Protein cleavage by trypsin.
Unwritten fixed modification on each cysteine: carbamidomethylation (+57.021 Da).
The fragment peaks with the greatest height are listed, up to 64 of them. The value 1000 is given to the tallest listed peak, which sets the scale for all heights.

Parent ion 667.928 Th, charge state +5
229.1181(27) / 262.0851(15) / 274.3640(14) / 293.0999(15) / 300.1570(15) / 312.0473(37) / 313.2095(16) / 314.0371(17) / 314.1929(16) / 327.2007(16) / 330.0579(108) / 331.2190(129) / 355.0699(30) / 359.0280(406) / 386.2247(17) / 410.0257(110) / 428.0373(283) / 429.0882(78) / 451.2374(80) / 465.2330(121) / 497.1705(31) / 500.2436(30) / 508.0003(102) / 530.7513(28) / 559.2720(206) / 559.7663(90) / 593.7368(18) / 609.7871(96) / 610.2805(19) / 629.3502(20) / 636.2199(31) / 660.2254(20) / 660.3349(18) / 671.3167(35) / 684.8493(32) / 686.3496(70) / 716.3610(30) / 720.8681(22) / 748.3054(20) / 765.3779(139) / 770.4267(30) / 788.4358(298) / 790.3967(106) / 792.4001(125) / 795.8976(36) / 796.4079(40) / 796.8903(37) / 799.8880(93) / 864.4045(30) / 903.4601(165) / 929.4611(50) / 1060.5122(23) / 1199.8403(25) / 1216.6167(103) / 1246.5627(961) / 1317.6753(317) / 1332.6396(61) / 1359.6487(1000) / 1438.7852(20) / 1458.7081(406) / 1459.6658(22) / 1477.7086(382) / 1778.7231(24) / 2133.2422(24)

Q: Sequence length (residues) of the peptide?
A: 31 residues in total.

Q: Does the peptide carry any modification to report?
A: The answer is no.

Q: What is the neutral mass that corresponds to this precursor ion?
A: Multiplying (m/z − 1.00728) by 5 gives a neutral mass of 3334.604 Da.

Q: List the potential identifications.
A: RGTSVFSGHMGELVASELCTVVDDGTIADRR
ID confidence: 99%

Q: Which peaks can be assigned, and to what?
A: 331.2190 = y2 | 788.4358 = y7 | 903.4601 = y8 | 1216.6167 = y11 | 1317.6753 = y12 | 1477.7086 = y13 | 795.8976 = y14++ | 792.4001 = b8 | 929.4611 = b9 | 465.2330 = b9++ | 1060.5122 = b10 | 530.7513 = b10++ | 559.2720 = b11++ | 1246.5627 = b12 | 1359.6487 = b13 | 1458.7081 = b14 | 765.3779 = b15++ | 313.2095 = y2-H2O | 314.1929 = y2-NH3 | 770.4267 = y7-H2O | 671.3167 = b13-H2O++ | 799.8880 = b16-H2O++ | 864.4045 = b17-H2O++ | 262.0851 = int. CT | 300.1570 = int. GEL

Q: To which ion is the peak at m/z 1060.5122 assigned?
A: Ion b10 is the peak at m/z 1060.5122: the first 10 residues (RGTSVFSGHM), charge 1+.